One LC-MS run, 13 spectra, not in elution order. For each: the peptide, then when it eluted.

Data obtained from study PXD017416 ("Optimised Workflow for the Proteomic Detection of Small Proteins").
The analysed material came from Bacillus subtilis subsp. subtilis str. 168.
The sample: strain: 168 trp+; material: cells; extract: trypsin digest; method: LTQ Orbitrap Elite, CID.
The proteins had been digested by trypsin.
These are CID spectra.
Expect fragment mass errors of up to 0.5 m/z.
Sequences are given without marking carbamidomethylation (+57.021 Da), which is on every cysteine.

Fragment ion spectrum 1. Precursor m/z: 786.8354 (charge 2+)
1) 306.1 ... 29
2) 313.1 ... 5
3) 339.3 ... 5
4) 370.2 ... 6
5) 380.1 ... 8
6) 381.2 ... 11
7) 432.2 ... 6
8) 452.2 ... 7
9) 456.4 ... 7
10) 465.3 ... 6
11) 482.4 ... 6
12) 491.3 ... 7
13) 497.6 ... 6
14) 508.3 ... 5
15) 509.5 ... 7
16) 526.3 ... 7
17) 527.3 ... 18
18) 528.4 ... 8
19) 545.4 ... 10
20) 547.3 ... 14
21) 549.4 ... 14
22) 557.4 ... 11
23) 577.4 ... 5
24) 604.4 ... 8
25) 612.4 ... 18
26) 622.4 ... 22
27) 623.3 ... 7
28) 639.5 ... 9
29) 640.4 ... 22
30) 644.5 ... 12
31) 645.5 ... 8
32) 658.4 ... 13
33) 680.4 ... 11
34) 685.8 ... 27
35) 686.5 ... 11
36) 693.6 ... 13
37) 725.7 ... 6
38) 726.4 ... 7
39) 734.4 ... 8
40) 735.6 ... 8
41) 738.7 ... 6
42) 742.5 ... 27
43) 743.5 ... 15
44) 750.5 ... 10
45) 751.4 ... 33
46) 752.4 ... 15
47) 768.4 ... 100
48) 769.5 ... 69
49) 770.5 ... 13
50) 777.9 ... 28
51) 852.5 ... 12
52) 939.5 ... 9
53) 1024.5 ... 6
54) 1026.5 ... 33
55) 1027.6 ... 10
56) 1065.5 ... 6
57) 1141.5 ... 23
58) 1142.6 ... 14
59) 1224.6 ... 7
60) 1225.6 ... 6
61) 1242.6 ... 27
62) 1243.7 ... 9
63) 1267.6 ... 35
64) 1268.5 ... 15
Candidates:
- SDKTDSSTAMQDMR, very strong
Peak labels:
| m/z | ion |
|---|---|
| 306.1 | y2 |
| 432.2 | b4 |
| 547.3 | b5 |
| 549.4 | y4 |
| 680.4 | y5 |
| 734.4 | y6-NH3 or y13-H2O^2 |
| 751.4 | y6 |
| 752.4 | y6 13C |
| 777.9 | prec-H2O^2 |
| 852.5 | y7 |
| 939.5 | y8 |
| 1024.5 | b10 |
| 1026.5 | y9 |
| 1027.6 | y9 13C |
| 1141.5 | y10 |
| 1142.6 | y10 13C |
| 1224.6 | y11-H2O |
| 1242.6 | y11 |
| 1243.7 | y11 13C |
| 1267.6 | b12 |
| 1268.5 | b12 13C |
RT (min): 25.4

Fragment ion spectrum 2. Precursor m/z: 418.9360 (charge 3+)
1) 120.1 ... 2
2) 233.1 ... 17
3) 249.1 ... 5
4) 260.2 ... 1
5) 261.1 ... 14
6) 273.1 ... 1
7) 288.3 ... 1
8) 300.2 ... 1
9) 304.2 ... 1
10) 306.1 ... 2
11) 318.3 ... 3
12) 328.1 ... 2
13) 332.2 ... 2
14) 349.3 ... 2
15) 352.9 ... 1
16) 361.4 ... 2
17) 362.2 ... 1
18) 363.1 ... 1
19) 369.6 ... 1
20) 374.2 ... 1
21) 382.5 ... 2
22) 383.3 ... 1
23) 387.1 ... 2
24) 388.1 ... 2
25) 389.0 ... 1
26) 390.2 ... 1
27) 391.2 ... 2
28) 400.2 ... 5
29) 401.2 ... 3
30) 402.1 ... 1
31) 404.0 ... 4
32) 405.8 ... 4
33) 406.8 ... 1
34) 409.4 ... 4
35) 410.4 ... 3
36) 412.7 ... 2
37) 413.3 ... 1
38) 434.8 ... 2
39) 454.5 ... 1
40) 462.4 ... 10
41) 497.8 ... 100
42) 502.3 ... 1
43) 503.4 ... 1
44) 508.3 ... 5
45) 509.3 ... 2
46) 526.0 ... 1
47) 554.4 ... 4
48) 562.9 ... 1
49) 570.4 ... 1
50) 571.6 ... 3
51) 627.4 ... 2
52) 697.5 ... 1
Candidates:
- FLALLPSLKPR, very strong
Peak labels:
| m/z | ion |
|---|---|
| 233.1 | a2 |
| 261.1 | b2 |
| 328.1 | b6^2 |
| 332.2 | b3 |
| 400.2 | y3 |
| 405.8 | y7^2 |
| 462.4 | y8^2 |
| 497.8 | y9^2 |
| 554.4 | y10^2 |
RT (min): 96.0

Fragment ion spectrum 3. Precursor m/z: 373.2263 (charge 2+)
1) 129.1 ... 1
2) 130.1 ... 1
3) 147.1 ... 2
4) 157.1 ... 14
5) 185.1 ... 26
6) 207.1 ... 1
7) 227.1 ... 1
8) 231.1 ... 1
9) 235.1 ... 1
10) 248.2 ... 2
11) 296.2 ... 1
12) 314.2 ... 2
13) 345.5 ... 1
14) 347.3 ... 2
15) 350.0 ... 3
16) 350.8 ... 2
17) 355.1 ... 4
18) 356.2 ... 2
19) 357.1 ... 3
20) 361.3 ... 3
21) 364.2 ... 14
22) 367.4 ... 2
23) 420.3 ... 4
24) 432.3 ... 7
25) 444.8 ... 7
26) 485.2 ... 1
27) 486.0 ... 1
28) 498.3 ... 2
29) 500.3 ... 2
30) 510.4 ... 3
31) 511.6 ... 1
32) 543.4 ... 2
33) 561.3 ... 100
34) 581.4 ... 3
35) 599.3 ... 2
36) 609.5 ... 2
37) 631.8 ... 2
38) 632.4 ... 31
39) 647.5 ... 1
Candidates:
- LAEALTK, very strong
Peak labels:
| m/z | ion |
|---|---|
| 147.1 | y1 |
| 157.1 | a2 |
| 185.1 | b2 |
| 248.2 | y2 |
| 314.2 | b3 |
| 361.3 | y3 |
| 364.2 | prec-H2O^2 |
| 432.3 | y4 |
| 561.3 | y5 |
| 581.4 | b6-H2O |
| 599.3 | b6 |
| 632.4 | y6 |
RT (min): 27.6

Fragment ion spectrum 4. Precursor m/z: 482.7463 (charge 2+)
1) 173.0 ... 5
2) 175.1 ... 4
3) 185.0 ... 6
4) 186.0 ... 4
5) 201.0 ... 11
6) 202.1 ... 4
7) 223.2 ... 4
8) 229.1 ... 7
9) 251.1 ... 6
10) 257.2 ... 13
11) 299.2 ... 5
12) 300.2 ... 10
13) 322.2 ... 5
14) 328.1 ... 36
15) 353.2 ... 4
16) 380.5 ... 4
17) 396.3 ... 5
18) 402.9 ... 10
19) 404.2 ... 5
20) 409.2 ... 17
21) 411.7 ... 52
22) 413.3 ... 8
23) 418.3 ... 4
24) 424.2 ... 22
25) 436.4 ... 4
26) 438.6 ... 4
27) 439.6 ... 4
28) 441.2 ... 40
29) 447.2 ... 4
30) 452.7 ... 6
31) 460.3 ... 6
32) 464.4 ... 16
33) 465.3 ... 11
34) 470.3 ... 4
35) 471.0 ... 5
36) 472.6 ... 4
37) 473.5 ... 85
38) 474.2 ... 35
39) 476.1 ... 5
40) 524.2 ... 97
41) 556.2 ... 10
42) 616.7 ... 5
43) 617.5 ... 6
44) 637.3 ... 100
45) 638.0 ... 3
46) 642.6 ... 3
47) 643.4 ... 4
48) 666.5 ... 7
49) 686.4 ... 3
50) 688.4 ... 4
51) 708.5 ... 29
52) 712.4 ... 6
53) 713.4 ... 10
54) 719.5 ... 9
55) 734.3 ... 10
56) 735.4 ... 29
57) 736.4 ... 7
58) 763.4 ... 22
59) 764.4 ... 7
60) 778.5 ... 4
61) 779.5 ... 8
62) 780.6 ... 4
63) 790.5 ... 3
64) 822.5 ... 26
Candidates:
- AANALDSFR, very strong
Peak labels:
| m/z | ion |
|---|---|
| 175.1 | y1 |
| 229.1 | a3 |
| 257.2 | b3 |
| 300.2 | a4 |
| 322.2 | y2 |
| 328.1 | b4 |
| 409.2 | y3 |
| 411.7 | y7^2 |
| 413.3 | a5 |
| 424.2 | b5-NH3 |
| 441.2 | b5 |
| 447.2 | y8^2 |
| 473.5 | prec-H2O^2 |
| 524.2 | y4 |
| 556.2 | b6 |
| 637.3 | y5 |
| 643.4 | b7 |
| 708.5 | y6 |
| 790.5 | b8 |
| 822.5 | y7 |
RT (min): 51.1

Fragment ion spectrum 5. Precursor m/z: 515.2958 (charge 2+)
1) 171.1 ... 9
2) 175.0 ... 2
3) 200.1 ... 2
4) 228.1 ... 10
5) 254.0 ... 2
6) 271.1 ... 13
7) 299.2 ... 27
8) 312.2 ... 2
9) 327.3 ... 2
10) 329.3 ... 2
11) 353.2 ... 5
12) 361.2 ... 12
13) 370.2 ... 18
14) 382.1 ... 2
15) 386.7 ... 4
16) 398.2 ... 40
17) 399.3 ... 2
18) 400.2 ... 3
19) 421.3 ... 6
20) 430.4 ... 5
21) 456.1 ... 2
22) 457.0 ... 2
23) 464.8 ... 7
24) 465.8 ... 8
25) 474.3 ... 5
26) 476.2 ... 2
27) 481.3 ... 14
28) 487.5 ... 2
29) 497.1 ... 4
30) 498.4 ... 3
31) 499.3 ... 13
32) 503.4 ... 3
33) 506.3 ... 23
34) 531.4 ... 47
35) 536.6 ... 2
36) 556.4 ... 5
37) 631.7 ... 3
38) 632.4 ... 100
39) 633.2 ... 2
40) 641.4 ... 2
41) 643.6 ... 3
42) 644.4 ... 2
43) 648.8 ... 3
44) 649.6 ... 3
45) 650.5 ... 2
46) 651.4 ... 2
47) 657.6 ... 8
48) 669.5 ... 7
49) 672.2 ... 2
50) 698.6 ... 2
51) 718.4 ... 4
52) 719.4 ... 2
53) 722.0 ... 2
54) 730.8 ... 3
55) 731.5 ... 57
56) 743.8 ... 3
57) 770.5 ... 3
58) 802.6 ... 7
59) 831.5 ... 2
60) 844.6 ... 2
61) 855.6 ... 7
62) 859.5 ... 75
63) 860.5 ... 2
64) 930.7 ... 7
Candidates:
- VAGAVTGLWR, very strong
Peak labels:
| m/z | ion |
|---|---|
| 171.1 | b2 |
| 228.1 | b3 |
| 271.1 | a4 |
| 299.2 | b4 |
| 361.2 | y2 |
| 370.2 | a5 |
| 398.2 | b5 |
| 399.3 | b5 13C |
| 465.8 | y9^2 |
| 474.3 | y3 |
| 481.3 | b6-H2O |
| 499.3 | b6 |
| 506.3 | prec-H2O^2 |
| 531.4 | y4 |
| 556.4 | b7 |
| 632.4 | y5 |
| 633.2 | y5 13C |
| 651.4 | b8-H2O |
| 669.5 | b8 |
| 731.5 | y6 |
| 802.6 | y7 |
| 855.6 | b9 |
| 859.5 | y8 |
| 860.5 | y8 13C |
| 930.7 | y9 |
RT (min): 68.8

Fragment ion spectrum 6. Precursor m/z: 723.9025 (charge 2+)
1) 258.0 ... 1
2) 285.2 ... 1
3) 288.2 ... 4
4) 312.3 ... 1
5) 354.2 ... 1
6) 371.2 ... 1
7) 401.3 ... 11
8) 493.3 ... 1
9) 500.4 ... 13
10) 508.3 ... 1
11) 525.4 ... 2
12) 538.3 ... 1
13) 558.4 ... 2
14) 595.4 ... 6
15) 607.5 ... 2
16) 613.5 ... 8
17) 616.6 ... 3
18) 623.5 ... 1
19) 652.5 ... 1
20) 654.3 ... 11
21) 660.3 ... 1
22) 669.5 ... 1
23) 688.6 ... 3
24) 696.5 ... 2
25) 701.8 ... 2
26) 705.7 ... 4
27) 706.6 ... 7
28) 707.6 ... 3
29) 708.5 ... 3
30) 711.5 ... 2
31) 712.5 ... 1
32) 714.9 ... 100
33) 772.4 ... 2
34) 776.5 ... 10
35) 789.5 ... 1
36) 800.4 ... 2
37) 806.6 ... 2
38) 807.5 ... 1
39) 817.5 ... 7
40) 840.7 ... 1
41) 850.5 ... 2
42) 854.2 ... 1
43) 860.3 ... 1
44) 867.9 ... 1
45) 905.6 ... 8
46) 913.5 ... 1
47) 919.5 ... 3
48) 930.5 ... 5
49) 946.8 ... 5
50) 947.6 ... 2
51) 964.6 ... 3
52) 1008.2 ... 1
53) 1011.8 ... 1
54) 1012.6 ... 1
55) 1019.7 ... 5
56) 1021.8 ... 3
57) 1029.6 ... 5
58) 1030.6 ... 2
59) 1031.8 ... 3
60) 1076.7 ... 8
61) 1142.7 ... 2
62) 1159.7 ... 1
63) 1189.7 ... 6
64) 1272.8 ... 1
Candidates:
- QELGNEYIVILR, very strong
Peak labels:
| m/z | ion |
|---|---|
| 288.2 | y2 |
| 401.3 | y3 |
| 500.4 | y4 |
| 613.5 | y5 |
| 654.3 | b6-NH3 |
| 714.9 | prec-H2O^2 |
| 776.5 | y6 |
| 817.5 | b7-NH3 |
| 905.6 | y7 |
| 919.5 | a8 |
| 930.5 | b8-NH3 |
| 1019.7 | y8 |
| 1029.6 | b9-NH3 |
| 1030.6 | b9-NH3 13C |
| 1076.7 | y9 |
| 1142.7 | b10-NH3 |
| 1159.7 | b10 |
| 1189.7 | y10 |
RT (min): 102.4

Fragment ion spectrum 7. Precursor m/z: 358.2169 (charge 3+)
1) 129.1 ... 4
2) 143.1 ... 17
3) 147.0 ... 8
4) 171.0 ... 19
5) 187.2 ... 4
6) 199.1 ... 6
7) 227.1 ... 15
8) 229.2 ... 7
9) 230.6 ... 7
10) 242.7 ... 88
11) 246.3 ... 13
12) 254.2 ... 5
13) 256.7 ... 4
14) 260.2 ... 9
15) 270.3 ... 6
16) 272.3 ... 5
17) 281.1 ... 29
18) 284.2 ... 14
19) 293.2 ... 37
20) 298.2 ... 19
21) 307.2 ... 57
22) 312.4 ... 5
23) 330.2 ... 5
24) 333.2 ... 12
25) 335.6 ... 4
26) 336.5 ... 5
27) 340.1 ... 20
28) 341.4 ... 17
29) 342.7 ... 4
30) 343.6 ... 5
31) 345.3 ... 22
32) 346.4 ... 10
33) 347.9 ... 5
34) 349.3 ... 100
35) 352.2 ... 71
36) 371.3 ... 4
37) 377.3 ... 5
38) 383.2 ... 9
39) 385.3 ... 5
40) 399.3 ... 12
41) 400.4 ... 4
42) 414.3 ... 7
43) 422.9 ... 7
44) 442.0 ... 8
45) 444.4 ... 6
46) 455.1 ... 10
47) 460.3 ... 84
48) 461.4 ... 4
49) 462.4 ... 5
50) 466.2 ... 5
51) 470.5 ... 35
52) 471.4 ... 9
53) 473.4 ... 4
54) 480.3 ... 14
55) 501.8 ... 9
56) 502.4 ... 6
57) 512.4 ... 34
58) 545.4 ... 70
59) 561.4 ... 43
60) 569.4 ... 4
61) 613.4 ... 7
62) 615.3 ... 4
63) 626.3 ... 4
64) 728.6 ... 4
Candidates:
- LREITDVVK, very strong
Peak labels:
| m/z | ion |
|---|---|
| 129.1 | y1-H2O |
| 229.2 | y2-NH3 |
| 246.3 | y2 |
| 256.7 | b4^2 |
| 270.3 | b2 |
| 281.1 | y5^2 |
| 298.2 | b5-H2O^2 |
| 307.2 | b5^2 |
| 345.3 | y3 |
| 352.2 | prec-H2O^3 |
| 371.3 | a3 |
| 399.3 | b3 |
| 400.4 | b3 13C |
| 414.3 | b7^2 |
| 460.3 | y4 |
| 461.4 | y4 13C |
| 480.3 | y8^2 |
| 512.4 | b4 |
| 561.4 | y5 |
| 613.4 | b5 |
| 728.6 | b6 |
RT (min): 48.0

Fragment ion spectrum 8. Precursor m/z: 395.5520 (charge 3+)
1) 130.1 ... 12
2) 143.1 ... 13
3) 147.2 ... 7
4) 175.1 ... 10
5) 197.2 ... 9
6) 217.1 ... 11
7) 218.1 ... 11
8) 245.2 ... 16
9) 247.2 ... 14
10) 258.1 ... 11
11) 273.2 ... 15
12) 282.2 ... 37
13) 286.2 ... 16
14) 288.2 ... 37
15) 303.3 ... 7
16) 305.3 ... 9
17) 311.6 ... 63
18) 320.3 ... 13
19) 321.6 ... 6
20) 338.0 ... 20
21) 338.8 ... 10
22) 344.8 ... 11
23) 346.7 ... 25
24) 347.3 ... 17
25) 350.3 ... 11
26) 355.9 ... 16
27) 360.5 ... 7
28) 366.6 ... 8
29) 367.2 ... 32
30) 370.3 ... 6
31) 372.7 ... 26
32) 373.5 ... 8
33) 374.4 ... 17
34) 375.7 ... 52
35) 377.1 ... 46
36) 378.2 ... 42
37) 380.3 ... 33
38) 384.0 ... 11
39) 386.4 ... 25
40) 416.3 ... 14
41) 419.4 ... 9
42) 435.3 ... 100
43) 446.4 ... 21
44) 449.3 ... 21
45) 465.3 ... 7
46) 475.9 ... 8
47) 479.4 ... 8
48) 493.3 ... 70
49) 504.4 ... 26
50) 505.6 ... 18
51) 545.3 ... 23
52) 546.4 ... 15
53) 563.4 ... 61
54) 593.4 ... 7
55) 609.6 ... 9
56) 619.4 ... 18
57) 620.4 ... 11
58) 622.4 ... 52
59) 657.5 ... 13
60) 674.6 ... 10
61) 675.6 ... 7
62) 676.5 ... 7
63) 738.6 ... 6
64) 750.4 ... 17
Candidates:
- HELLEQFLR, very strong
Peak labels:
| m/z | ion |
|---|---|
| 175.1 | y1 |
| 247.2 | b4^2 |
| 282.2 | y4^2 |
| 288.2 | y2 |
| 311.6 | b5^2 |
| 346.7 | y5^2 |
| 375.7 | b6^2 |
| 380.3 | b3 |
| 435.3 | y3 |
| 449.3 | b7^2 |
| 493.3 | b4 |
| 563.4 | y4 |
| 622.4 | b5 |
| 750.4 | b6 |
RT (min): 92.8

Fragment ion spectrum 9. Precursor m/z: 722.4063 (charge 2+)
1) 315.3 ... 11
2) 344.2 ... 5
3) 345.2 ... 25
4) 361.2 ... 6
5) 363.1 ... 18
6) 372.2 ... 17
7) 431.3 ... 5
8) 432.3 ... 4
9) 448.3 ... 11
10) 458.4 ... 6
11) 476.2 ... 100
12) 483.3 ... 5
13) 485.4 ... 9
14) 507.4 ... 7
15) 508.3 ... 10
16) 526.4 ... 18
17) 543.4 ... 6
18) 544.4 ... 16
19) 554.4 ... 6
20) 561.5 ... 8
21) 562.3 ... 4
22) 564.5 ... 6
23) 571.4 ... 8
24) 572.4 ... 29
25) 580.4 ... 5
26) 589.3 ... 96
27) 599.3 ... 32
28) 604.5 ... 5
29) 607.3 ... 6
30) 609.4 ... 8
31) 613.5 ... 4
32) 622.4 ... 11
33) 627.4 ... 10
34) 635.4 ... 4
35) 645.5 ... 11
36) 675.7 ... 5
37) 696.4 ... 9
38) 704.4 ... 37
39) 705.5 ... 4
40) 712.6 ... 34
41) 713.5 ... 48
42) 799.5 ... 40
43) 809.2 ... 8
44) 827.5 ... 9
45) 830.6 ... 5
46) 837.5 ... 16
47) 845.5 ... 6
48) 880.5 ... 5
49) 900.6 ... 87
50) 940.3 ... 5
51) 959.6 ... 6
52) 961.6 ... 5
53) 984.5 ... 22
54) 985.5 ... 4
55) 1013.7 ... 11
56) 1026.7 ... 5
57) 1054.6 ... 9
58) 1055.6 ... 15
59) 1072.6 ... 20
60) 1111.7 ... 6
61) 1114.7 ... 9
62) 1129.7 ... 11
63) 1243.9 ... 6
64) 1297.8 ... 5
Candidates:
- SIETLTSINIGPAK, very strong
Peak labels:
| m/z | ion |
|---|---|
| 315.3 | y3 |
| 372.2 | y4 |
| 431.3 | b4 |
| 485.4 | y5 |
| 507.4 | y10^2 |
| 526.4 | b5-H2O |
| 544.4 | b5 |
| 599.3 | y6 |
| 622.4 | y12^2 |
| 627.4 | b6-H2O |
| 645.5 | b6 |
| 712.6 | y7 |
| 713.5 | prec-H2O^2 |
| 799.5 | y8 |
| 827.5 | b8-H2O |
| 845.5 | b8 |
| 900.6 | y9 |
| 959.6 | b9 |
| 1013.7 | y10 |
| 1054.6 | b10-H2O |
| 1055.6 | b10-NH3 |
| 1072.6 | b10 |
| 1111.7 | b11-H2O |
| 1114.7 | y11 |
| 1129.7 | b11 |
| 1243.9 | y12 |
| 1297.8 | b13 |
RT (min): 91.9

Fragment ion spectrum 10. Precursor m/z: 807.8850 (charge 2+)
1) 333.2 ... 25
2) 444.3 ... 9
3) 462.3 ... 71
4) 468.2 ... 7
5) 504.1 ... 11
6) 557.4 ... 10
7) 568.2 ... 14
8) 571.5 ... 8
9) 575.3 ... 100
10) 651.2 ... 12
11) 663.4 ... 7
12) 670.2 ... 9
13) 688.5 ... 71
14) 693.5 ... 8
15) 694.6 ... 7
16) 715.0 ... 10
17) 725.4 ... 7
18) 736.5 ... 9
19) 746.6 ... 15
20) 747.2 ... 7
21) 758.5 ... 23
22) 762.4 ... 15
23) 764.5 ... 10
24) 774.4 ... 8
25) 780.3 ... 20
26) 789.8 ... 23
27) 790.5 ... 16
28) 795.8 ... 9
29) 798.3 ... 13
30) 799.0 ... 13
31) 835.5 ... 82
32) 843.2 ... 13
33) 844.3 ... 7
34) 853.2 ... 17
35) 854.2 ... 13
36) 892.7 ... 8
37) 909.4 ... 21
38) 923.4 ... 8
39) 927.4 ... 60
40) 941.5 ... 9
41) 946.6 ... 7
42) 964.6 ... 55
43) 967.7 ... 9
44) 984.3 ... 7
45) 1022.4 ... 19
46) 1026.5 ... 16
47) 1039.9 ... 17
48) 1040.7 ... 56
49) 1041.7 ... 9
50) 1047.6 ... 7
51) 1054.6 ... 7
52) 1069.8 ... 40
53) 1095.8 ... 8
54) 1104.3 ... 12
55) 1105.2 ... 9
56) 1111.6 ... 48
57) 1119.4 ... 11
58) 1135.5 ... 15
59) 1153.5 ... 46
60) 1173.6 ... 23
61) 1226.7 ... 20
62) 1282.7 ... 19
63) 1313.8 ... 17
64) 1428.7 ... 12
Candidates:
- VSDSDFEFILETGR, very strong
Peak labels:
| m/z | ion |
|---|---|
| 333.2 | y3 |
| 444.3 | y4-H2O |
| 462.3 | y4 |
| 504.1 | b5 |
| 557.4 | y5-H2O |
| 575.3 | y5 |
| 651.2 | b6 |
| 688.5 | y6 |
| 715.0 | y12^2 |
| 758.5 | y13^2 |
| 762.4 | b7-H2O |
| 780.3 | b7 |
| 799.0 | prec-H2O^2 |
| 835.5 | y7 |
| 909.4 | b8-H2O |
| 927.4 | b8 |
| 946.6 | y8-H2O |
| 964.6 | y8 |
| 1022.4 | b9-H2O |
| 1040.7 | b9 |
| 1041.7 | b9 13C |
| 1111.6 | y9 |
| 1135.5 | b10-H2O |
| 1153.5 | b10 |
| 1226.7 | y10 |
| 1282.7 | b11 |
| 1313.8 | y11 |
| 1428.7 | y12 |
RT (min): 121.7

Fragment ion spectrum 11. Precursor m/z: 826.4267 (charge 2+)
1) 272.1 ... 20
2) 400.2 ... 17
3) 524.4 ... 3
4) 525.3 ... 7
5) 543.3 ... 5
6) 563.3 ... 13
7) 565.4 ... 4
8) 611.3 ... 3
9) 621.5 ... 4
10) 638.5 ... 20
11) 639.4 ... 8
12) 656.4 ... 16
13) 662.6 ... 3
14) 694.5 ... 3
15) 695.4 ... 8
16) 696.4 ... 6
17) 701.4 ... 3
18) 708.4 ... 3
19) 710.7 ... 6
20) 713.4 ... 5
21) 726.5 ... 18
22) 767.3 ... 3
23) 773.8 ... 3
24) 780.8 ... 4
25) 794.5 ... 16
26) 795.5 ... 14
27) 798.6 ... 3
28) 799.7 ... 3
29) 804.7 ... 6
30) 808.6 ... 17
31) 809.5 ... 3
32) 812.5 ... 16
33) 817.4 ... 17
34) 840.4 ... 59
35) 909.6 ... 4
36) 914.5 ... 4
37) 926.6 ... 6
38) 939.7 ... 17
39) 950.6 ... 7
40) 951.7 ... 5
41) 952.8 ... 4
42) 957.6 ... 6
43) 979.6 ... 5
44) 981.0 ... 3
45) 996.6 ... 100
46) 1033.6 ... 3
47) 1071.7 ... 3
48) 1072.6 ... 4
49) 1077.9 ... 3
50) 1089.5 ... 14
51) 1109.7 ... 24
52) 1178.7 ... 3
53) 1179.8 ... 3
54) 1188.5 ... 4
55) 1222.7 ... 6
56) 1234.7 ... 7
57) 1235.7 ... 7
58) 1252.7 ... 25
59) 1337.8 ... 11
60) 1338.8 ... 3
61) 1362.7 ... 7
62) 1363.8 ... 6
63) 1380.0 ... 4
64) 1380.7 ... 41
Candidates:
- NTVDLLGVNYYQPR, very strong
Peak labels:
| m/z | ion |
|---|---|
| 272.1 | y2 |
| 400.2 | y3 |
| 525.3 | b5-H2O |
| 543.3 | b5 |
| 563.3 | y4 |
| 638.5 | b6-H2O |
| 656.4 | b6 |
| 695.4 | b7-H2O |
| 708.4 | y5-H2O |
| 713.4 | b7 |
| 726.5 | y5 |
| 794.5 | b8-H2O |
| 812.5 | b8 |
| 817.4 | prec-H2O^2 |
| 840.4 | y6 |
| 909.6 | b9-NH3 |
| 926.6 | b9 |
| 939.7 | y7 |
| 979.6 | y8-NH3 |
| 996.6 | y8 |
| 1071.7 | b10-H2O |
| 1072.6 | b10-NH3 |
| 1089.5 | b10 |
| 1109.7 | y9 |
| 1222.7 | y10 |
| 1234.7 | b11-H2O |
| 1235.7 | b11-NH3 |
| 1252.7 | b11 |
| 1337.8 | y11 |
| 1338.8 | y11 13C |
| 1362.7 | b12-H2O |
| 1380.7 | b12 |
RT (min): 100.4

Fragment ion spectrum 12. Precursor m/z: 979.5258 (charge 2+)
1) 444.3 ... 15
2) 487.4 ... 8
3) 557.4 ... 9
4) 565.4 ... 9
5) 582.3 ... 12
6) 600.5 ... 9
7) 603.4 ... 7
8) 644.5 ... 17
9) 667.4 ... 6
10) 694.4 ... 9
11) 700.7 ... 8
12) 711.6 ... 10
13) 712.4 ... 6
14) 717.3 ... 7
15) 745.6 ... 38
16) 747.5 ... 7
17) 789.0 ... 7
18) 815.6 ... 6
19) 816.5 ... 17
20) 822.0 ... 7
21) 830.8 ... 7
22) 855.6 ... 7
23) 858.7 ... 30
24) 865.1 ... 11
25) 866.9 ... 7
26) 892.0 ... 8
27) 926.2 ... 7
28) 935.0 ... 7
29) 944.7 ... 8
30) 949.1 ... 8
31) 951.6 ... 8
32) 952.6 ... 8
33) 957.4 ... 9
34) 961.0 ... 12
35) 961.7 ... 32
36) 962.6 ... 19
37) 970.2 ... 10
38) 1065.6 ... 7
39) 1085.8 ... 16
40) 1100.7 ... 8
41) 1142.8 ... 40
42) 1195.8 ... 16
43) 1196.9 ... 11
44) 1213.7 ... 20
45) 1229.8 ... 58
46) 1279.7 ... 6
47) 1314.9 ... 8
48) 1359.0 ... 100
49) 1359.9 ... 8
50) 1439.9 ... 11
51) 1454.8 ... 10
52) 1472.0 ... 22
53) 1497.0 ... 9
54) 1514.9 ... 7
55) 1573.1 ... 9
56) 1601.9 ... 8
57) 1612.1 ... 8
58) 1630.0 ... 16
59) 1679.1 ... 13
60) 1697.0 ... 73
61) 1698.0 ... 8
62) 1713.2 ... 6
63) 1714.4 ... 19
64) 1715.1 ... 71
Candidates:
- NDVGTIESGNLITSISIPK, very strong
Peak labels:
| m/z | ion |
|---|---|
| 444.3 | y4 |
| 487.4 | b5 |
| 557.4 | y5 |
| 582.3 | b6-H2O |
| 600.5 | b6 |
| 644.5 | y6 |
| 711.6 | b7-H2O |
| 745.6 | y7 |
| 815.6 | y16^2 |
| 816.5 | b8 |
| 855.6 | b9-H2O |
| 858.7 | y8 |
| 865.1 | y17^2 |
| 1085.8 | y10 |
| 1100.7 | b11 |
| 1142.8 | y11 |
| 1195.8 | b12-H2O |
| 1196.9 | b12-H2O 13C |
| 1213.7 | b12 |
| 1229.8 | y12 |
| 1314.9 | b13 |
| 1359.0 | y13 |
| 1359.9 | y13 13C |
| 1472.0 | y14 |
| 1497.0 | b15-H2O |
| 1514.9 | b15 |
| 1573.1 | y15 |
| 1601.9 | b16 |
| 1612.1 | y16-H2O |
| 1630.0 | y16 |
| 1697.0 | b17-H2O |
| 1715.1 | b17 |
RT (min): 117.4

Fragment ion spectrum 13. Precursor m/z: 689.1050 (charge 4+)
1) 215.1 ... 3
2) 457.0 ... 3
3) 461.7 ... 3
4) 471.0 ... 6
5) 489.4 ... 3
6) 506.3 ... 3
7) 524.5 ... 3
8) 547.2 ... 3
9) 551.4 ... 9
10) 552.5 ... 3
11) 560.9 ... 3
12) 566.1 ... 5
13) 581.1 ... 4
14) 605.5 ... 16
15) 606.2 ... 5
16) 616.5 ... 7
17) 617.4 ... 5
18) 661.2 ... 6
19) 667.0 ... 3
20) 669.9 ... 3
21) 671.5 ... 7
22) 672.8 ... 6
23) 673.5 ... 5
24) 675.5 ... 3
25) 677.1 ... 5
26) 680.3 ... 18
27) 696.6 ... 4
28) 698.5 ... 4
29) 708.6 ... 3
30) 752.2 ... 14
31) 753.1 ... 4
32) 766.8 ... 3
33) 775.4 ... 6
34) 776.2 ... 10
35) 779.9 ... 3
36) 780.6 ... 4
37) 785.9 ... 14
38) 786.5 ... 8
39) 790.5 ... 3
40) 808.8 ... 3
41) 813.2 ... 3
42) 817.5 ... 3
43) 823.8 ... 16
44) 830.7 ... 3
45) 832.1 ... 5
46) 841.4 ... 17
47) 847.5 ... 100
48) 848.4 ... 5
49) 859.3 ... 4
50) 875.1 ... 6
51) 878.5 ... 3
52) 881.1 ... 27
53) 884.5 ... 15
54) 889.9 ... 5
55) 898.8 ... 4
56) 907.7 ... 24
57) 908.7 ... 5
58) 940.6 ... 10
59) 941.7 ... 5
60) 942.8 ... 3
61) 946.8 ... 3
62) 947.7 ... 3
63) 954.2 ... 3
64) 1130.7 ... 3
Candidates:
- LTALGEHFAPTLSALTGDEMFPHVAK, very strong
Peak labels:
| m/z | ion |
|---|---|
| 215.1 | b2 |
| 551.4 | y5 |
| 552.5 | y5 13C |
| 605.5 | y17^3 |
| 669.9 | b13^2 |
| 680.3 | y6-H2O |
| 698.5 | y6 |
| 708.6 | y13^2 |
| 752.2 | y14^2 |
| 785.9 | y22^3 |
| 823.8 | y23^3 |
| 847.5 | y24^3 |
| 881.1 | y25^3 |
| 907.7 | y17^2 |
| 940.6 | b9 |
| 941.7 | b9 13C |
RT (min): 121.2